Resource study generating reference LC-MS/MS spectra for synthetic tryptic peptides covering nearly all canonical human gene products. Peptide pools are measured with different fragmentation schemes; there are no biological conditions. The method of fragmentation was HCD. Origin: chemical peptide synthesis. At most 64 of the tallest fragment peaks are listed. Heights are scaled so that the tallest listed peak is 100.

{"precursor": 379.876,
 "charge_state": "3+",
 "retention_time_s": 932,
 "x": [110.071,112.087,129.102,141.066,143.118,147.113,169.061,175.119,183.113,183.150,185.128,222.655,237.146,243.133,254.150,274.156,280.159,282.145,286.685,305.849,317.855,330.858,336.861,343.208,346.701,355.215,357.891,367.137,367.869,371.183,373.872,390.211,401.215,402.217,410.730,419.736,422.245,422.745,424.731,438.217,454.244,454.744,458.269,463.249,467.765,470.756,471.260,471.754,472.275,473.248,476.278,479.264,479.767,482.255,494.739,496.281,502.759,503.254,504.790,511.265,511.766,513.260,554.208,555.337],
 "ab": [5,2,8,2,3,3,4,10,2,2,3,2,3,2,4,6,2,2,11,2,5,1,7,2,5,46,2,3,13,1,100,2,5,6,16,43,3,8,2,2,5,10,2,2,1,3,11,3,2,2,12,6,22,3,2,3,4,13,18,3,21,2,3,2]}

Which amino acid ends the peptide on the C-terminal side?
Arginine, symbol R.

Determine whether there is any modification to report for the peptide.
No modification to report.

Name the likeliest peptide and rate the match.
* EGLEHQLRR	0.99

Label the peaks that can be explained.
110.071: H immonium; 112.087: R-NH3 immonium; 169.061: b2-H2O; 175.119: y1; 222.655: y3²⁺; 243.133: internal-LE; 280.159: y6³⁺; 282.145: b3-H2O; 286.685: y4²⁺; 317.855: y7³⁺; 336.861: y8³⁺; 346.701: y5-NH3²⁺; 355.215: y5²⁺; 373.872: p-H2O³⁺; 410.730: y6-H2O²⁺; 419.736: y6²⁺; 467.765: y7-NH3²⁺; 473.248: b8-H2O²⁺; 476.278: y7²⁺; 482.255: b8²⁺; 496.281: y8-NH3²⁺; 504.790: y8²⁺; 555.337: y4-NH3